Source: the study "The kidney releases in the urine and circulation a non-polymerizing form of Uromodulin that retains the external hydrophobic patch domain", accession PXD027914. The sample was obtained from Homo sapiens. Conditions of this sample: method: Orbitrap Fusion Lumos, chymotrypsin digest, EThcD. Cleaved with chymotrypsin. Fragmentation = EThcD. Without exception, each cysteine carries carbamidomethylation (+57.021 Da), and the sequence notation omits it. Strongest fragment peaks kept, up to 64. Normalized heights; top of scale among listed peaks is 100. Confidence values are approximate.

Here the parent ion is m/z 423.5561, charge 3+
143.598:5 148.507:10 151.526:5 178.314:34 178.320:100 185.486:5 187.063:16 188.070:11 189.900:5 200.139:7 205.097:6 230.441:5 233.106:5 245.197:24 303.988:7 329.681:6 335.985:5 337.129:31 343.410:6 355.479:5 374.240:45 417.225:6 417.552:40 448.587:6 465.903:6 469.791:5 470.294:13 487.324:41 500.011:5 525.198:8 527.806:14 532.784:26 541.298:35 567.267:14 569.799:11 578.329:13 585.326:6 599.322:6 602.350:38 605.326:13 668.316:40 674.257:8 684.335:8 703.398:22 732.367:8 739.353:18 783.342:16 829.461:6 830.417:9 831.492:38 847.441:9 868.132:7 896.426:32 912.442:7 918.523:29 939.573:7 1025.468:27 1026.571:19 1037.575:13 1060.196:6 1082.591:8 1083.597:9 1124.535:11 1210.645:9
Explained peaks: 205.097 y1 +W; 684.335 y5; 912.442 y7 +ID; 567.267 z4; 668.316 z5 +T; 783.342 z6 +D; 896.426 z7 +I; 1025.468 z8 +E; 1124.535 z9 +V; 470.294 b4; 585.326 b5 +D; 532.784 b9++; 245.197 c2 +KV; 374.240 c3 +E; 487.324 c4 +I; 602.350 c5 +D; 703.398 c6 +T; 831.492 c7 +K; 918.523 c8 +S; 541.298 c9++ +Y; 417.552 parent-H2O+++
Interpretation: KVEIDTKSYW (confidence 95%)
Elemental formula: C59H89N13O18 | Precursor mass error: +1.3 ppm | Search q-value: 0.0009 | Precursor neutral mass: 1267.646 Da